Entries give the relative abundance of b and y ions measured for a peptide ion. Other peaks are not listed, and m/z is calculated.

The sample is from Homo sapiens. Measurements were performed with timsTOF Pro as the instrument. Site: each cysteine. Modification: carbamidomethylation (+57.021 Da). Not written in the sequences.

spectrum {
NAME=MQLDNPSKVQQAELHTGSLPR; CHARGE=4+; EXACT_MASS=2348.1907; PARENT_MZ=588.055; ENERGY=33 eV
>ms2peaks
472.288=58 [y4]
488.217=100 [b4]
505.275=74 [y9(2+)]
529.309=74 [y5]
571.287=11 [b10(2+)]
604.823=71 [y11(2+)]
630.357=90 [y6]
668.852=85 [y12(2+)]
767.416=71 [y7]
782.434=79 [y14(2+)]
825.950=58 [y15(2+)]
874.476=64 [y16(2+)]
880.500=25 [y8]
939.462=71 [b17(2+)]
1009.543=66 [y9]
1080.580=58 [y10]
1208.638=75 [y11]
1435.765=48 [y13]
}

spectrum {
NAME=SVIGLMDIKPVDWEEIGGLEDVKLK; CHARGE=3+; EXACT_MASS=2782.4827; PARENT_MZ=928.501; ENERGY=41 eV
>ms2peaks
260.197=47 [y2]
357.213=43 [b4]
388.292=19 [y3]
451.271=66 [y8(2+)]
470.297=50 [b5]
479.782=53 [y9(2+)]
487.360=32 [y4]
536.324=65 [y10(2+)]
600.845=55 [y11(2+)]
716.365=57 [b7]
731.430=31 [y6]
758.406=78 [y13(2+)]
792.411=50 [b14(2+)]
829.449=27 [b8]
844.514=66 [y7]
856.932=63 [b15(2+)]
901.535=7 [y8]
941.985=100 [b17(2+)]
957.544=37 [b9]
958.557=25 [y9]
978.028=66 [y17(2+)]
1034.570=52 [y18(2+)]
1071.641=30 [y10]
1092.083=53 [y19(2+)]
1153.665=43 [b11]
1157.604=43 [y20(2+)]
1200.683=7 [y11]
1242.656=32 [y22(2+)]
1268.692=20 [b12]
1299.198=44 [y23(2+)]
1329.726=32 [y12]
}

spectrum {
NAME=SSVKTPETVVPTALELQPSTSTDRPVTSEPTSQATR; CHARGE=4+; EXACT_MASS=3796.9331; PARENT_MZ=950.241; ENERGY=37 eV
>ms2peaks
503.282=49 [b5]
514.785=84 [b10(2+)]
770.417=43 [b15(2+)]
826.959=100 [b16(2+)]
830.425=42 [b8]
866.927=32 [y16(2+)]
890.988=65 [b17(2+)]
929.494=40 [b9]
960.966=56 [y18(2+)]
1009.493=71 [y19(2+)]
1028.562=50 [b10]
1073.522=54 [y20(2+)]
1130.064=48 [y21(2+)]
1385.696=33 [y26(2+)]
}

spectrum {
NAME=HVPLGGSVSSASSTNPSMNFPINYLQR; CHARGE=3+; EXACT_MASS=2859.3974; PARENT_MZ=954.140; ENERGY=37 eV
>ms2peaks
416.262=64 [y3]
452.256=35 [y7(2+)]
496.762=90 [b11(2+)]
540.278=100 [b12(2+)]
579.325=77 [y4]
648.346=28 [b7]
693.368=51 [y5]
739.865=50 [b16(2+)]
740.374=50 [y12(2+)]
747.415=41 [b8]
783.381=99 [b17(2+)]
797.396=54 [y13(2+)]
834.447=37 [b9]
848.902=63 [b18(2+)]
903.505=61 [y7]
921.479=25 [b10]
970.470=49 [y17(2+)]
979.457=66 [b20(2+)]
1050.573=42 [y8]
1084.526=69 [b22(2+)]
1166.580=31 [b13]
1381.671=36 [b15]
1382.688=38 [y11]
1479.741=43 [y12]
}

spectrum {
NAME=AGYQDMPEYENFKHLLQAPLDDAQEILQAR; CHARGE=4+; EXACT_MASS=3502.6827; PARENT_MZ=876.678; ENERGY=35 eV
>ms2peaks
374.215=65 [y3]
420.188=45 [b4]
487.299=58 [y4]
535.215=12 [b5]
600.383=65 [y5]
666.255=21 [b6]
684.859=100 [y12(2+)]
729.425=64 [y6]
784.407=33 [y14(2+)]
857.484=70 [y7]
892.351=25 [b8]
912.406=39 [b15(2+)]
928.521=23 [y8]
1043.548=31 [y9]
1068.496=35 [b18(2+)]
1158.575=22 [y10]
1288.592=55 [b22(2+)]
1324.110=42 [b23(2+)]
1368.712=15 [y12]
1388.140=28 [b24(2+)]
1509.203=54 [b26(2+)]
}

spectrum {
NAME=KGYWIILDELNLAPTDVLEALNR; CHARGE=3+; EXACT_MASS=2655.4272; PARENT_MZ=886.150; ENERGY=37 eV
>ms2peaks
381.221=4 [b6(2+)]
473.283=44 [y4]
564.306=55 [y10(2+)]
599.825=52 [y11(2+)]
616.340=69 [b10(2+)]
648.350=41 [b5]
673.361=42 [b11(2+)]
715.410=45 [y6]
729.903=100 [b12(2+)]
761.434=29 [b6]
765.422=35 [b13(2+)]
813.948=4 [b14(2+)]
814.478=15 [y7]
874.519=5 [b7]
929.505=30 [y8]
989.545=23 [b8]
1028.062=4 [b18(2+)]
1030.553=32 [y9]
1118.588=18 [b9]
1127.605=39 [y10]
1198.643=20 [y11]
1231.672=18 [b10]
1311.727=35 [y12]
1345.715=24 [b11]
}

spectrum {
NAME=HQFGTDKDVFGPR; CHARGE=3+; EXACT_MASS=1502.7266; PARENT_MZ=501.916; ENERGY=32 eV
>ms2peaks
266.125=14 [b2]
272.172=19 [y2]
329.193=31 [y3]
409.730=33 [y7(2+)]
413.193=29 [b3]
465.209=14 [b8(2+)]
476.262=100 [y4]
546.278=26 [y10(2+)]
575.330=46 [y5]
619.812=33 [y11(2+)]
686.289=36 [b6]
690.357=46 [y6]
818.452=16 [y7]
929.411=12 [b8]
933.479=15 [y8]
}

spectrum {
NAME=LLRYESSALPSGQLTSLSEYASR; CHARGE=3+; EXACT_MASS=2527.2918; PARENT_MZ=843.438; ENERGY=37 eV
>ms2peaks
517.287=48 [b9(2+)]
609.330=65 [b11(2+)]
625.294=18 [y5]
627.820=57 [y11(2+)]
675.382=62 [b5]
701.870=70 [b13(2+)]
712.326=52 [y6]
748.373=100 [y14(2+)]
758.412=47 [b14(2+)]
804.915=46 [y15(2+)]
808.936=59 [b15(2+)]
825.410=24 [y7]
849.446=38 [b7]
912.442=77 [y8]
920.484=22 [b8]
952.510=72 [b18(2+)]
1013.490=37 [y9]
1033.568=86 [b9]
1126.574=45 [y10]
1311.654=18 [y12]
1495.739=27 [y14]
}

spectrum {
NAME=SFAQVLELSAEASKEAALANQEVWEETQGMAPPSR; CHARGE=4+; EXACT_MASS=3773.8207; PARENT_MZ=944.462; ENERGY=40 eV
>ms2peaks
456.257=93 [y4]
527.294=65 [y5]
533.272=21 [b5]
601.777=100 [y11(2+)]
646.356=44 [b6]
658.334=22 [y6]
715.356=88 [y7]
731.383=45 [b14(2+)]
795.904=72 [b15(2+)]
843.414=33 [y8]
866.941=43 [b17(2+)]
888.483=35 [b8]
944.462=34 [y9]
975.515=35 [b9]
1016.023=51 [b20(2+)]
1073.504=11 [y10]
1080.053=66 [b21(2+)]
1175.594=23 [b11]
1333.663=23 [b13]
1388.626=5 [y12]
1400.664=24 [y26(2+)]
1590.801=42 [b15]
1660.293=35 [b31(2+)]
}

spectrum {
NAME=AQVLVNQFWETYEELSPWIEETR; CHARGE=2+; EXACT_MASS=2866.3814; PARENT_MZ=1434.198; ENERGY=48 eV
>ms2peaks
511.324=48 [b5]
534.252=100 [y4]
753.425=41 [b7]
833.415=74 [y6]
930.468=73 [y7]
1017.500=24 [y8]
1215.616=10 [b10]
}

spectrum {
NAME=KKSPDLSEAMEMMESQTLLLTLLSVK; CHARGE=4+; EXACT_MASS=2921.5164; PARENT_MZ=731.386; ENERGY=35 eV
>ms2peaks
333.213=63 [y3]
446.297=34 [y4]
559.381=20 [y5]
608.798=57 [b11(2+)]
660.429=42 [y6]
674.318=48 [b12(2+)]
739.838=66 [b13(2+)]
756.425=100 [b7]
773.513=46 [y7]
885.468=35 [b8]
886.597=37 [y8]
918.496=40 [y16(2+)]
962.428=73 [b17(2+)]
999.681=17 [y9]
1087.545=35 [b10]
1127.573=17 [y20(2+)]
1132.055=55 [b20(2+)]
1216.588=28 [b11]
}

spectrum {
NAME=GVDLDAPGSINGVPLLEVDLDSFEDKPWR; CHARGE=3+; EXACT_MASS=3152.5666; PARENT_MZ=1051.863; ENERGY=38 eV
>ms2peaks
272.124=67 [b3]
385.208=51 [b4]
458.251=50 [y3]
500.235=37 [b5]
571.272=100 [b6]
586.346=35 [y4]
590.275=69 [y9(2+)]
704.331=36 [y11(2+)]
725.346=34 [b8]
812.378=80 [b9]
830.416=54 [y6]
925.463=18 [b10]
979.997=68 [y16(2+)]
1058.042=63 [y18(2+)]
1064.516=76 [y8]
1115.063=26 [y19(2+)]
1215.121=61 [y21(2+)]
1292.158=80 [y23(2+)]
1292.627=83 [y10]
1292.648=80 [b14]
1327.677=63 [y24(2+)]
}

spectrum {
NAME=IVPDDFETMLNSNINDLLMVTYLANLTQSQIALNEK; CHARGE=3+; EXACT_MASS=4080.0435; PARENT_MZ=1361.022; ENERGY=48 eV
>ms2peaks
276.155=24 [y2]
344.205=6 [y6(2+)]
390.198=75 [y3]
503.282=65 [y4]
540.266=6 [b5]
574.320=100 [y5]
679.867=7 [y12(2+)]
687.335=20 [b6]
687.404=31 [y6]
715.386=11 [y13(2+)]
771.928=13 [y14(2+)]
815.462=18 [y7]
816.377=15 [b7]
853.460=12 [y15(2+)]
902.494=52 [y8]
903.983=10 [y16(2+)]
917.425=10 [b8]
953.518=12 [y17(2+)]
1019.038=10 [y18(2+)]
1030.553=25 [y9]
1048.466=14 [b9]
1075.580=10 [y19(2+)]
1131.600=46 [y10]
1132.122=13 [y20(2+)]
1161.550=21 [b10]
1189.635=9 [y21(2+)]
1244.684=18 [y11]
1246.657=6 [y22(2+)]
1275.593=8 [b11]
1358.727=6 [y12]
1360.220=8 [y24(2+)]
1362.625=12 [b12]
1403.736=4 [y25(2+)]
1429.765=9 [y13]
1460.758=6 [y26(2+)]
1476.667=9 [b13]
1517.300=3 [y27(2+)]
1542.849=9 [y14]
1582.820=9 [y28(2+)]
1589.752=6 [b14]
1703.795=4 [b15]
}